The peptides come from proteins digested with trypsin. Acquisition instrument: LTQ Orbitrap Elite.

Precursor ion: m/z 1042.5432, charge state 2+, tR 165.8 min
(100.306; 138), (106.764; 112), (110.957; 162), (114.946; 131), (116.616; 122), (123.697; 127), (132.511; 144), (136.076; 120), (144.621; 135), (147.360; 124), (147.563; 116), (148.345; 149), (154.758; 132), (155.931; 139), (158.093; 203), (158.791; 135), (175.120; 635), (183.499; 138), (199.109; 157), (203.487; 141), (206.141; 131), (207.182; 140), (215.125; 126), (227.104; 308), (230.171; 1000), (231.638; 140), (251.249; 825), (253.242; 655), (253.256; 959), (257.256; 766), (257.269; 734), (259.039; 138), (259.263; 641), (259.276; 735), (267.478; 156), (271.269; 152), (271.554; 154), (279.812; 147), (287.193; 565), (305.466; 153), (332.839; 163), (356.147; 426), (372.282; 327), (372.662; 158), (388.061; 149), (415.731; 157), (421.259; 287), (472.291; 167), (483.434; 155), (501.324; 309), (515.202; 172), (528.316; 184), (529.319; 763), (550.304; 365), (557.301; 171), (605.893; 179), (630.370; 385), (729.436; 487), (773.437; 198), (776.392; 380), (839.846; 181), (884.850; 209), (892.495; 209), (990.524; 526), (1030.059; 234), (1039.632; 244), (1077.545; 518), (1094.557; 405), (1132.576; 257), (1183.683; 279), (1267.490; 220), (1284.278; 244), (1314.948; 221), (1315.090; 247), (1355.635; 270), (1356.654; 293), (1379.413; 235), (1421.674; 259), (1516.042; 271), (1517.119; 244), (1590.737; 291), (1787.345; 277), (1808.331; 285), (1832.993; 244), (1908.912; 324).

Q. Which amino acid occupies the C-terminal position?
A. Arginine [R].

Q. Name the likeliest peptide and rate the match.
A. (tmt)-GLETVYSDLTPEEVFR
P(correct): 99%

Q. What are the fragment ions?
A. 136.076 -> imm(Y); 158.093 -> y1-NH3; 175.120 -> y1; 230.171 -> tag ion; 287.193 -> b1; 356.147 -> int. PEE; 372.282 -> a2; 421.259 -> y3; 501.324 -> a3; 529.319 -> b3; 550.304 -> y4; 630.370 -> b4; 729.436 -> b5; 776.392 -> y6; 892.495 -> b6; 990.524 -> y8; 1094.557 -> b8; 1355.635 -> y11

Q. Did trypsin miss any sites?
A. None were missed.

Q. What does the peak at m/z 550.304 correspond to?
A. m/z 550.304 = y4; the last 4 residues (EVFR), charge 1+.